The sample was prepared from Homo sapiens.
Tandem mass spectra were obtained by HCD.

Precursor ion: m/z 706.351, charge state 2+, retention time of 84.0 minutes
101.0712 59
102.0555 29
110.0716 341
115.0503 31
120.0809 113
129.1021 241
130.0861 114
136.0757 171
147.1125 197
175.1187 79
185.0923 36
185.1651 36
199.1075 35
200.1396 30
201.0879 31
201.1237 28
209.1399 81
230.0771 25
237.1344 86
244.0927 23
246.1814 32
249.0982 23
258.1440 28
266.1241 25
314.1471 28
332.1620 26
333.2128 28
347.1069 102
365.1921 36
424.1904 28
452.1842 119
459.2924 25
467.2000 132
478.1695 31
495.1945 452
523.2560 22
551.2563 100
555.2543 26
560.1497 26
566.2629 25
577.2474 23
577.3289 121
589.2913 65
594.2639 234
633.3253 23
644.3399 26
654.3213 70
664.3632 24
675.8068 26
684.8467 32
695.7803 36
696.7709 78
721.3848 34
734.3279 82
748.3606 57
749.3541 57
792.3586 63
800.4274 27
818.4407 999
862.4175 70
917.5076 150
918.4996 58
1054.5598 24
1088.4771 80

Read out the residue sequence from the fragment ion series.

Since the precursor at m/z 706.351 has charge 2+, its neutral mass is 1410.687 Da.

y ladder from the C-terminus, baseline water + proton = 19.018:
y1 147.1125: +128.0947 = K
y2 246.1814: +99.0689 = V
y3 333.2128: +87.0314 = S
y5 577.3289: +244.1161 = possibly F + P, or L/I + M (order not shown)
y6 664.3632: +87.0343 = S
y7 721.3848: +57.0216 = G
y8 818.4407: +97.0559 = P
y9 917.5076: +99.0669 = V
y10 1054.5598: +137.0522 = H
Beyond the last y ion, up to the whole peptide (MH+): 357.13 = a stretch that the mass alone does not identify

The b series is read from the N-terminus and starts from a proton (1.007):
b? 115.0503: +114.0430 = tentatively N, or G + G
b? 230.0771: +115.0268 = D
b? 495.1945: +265.1174 = possibly H + Q (order not shown)
b? 594.2639: +99.0694 = V

The complement of y 1054.5598 lies 128.07 from b 230.0771: Q

Reading, N- to C-terminus: <114.0430>DQHVPGS<244.1161>SVK (unresolved stretches are given as masses).

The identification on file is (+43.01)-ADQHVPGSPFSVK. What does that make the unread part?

Gap 114.0430 -> (+43.01)-A (114.043)
Gap 244.1161 -> PF (244.121)
The whole peptide comes to 1410.689 Da, against 1410.687 measured.

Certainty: near certain, 99%
Marked peaks: 101.0712 = imm. Q, 110.0716 = imm. H, 115.0503 = b1, 120.0809 = imm. F, 129.1021 = y1-H2O, 130.0861 = y1-NH3, 147.1125 = y1, 185.0923 = internal SP, 209.1399 = internal HV-CO, 230.0771 = b2, 237.1344 = internal HV, 244.0927 = internal DQ, 246.1814 = y2, 266.1241 = internal QH, 314.1471 = internal SPF-H2O, 332.1620 = internal SPF, 333.2128 = y3, 365.1921 = internal QHV, 467.2000 = a4, 478.1695 = b4-NH3, 495.1945 = b4, 577.3289 = y5, 594.2639 = b5, 664.3632 = y6, 721.3848 = y7, 800.4274 = y8-H2O, 818.4407 = y8, 917.5076 = y9, 1054.5598 = y10